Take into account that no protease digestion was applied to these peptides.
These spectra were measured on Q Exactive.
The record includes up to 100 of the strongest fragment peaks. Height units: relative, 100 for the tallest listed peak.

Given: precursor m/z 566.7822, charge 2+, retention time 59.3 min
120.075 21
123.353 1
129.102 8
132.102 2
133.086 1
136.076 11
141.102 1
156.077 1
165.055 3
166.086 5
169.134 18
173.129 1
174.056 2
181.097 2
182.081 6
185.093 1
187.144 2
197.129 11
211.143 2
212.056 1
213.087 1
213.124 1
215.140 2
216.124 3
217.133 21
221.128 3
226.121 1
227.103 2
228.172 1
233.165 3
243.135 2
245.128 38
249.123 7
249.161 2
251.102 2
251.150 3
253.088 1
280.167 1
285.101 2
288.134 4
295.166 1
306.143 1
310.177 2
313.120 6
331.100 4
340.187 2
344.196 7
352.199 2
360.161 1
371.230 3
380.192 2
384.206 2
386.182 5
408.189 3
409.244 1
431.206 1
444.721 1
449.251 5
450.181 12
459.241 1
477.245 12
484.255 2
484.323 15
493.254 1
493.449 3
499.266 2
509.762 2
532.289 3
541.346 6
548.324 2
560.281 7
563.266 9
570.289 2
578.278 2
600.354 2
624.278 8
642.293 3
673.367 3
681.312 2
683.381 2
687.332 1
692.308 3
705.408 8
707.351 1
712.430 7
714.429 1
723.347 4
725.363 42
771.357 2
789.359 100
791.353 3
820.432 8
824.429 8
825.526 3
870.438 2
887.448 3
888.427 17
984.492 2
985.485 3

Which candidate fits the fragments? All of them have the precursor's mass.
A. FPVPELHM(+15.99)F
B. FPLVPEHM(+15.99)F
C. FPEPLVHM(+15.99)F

A, FPVPELHM(+15.99)F. b and y ions matched: 15 for A, 10 for B and 11 for C.

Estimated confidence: 0.99
Annotation:
166.09: y1
313.12: y2
450.18: y3
563.27: y4
692.31: y5
789.36: y6
888.43: y7
444.72: y7^2
985.49: y8
493.25: y8^2
245.13: b2
344.20: b3
570.29: b5
683.38: b6
820.43: b7
249.12: y2-CH4SO
499.27: y4-CH4SO
725.36: y6-CH4SO
771.36: y6-H2O
386.18: y6-H2O^2
824.43: y7-CH4SO
217.13: a2
169.13: internal-PV-CO
197.13: internal-PV
215.14: internal-EL-CO
227.10: internal-PE
243.14: internal-EL
251.15: internal-LH
285.10: internal-HM(+15.99)
340.19: internal-PEL
380.19: internal-ELH
477.25: internal-PELH
624.28: internal-PELHM(+15.99)
673.37: internal-PVPELH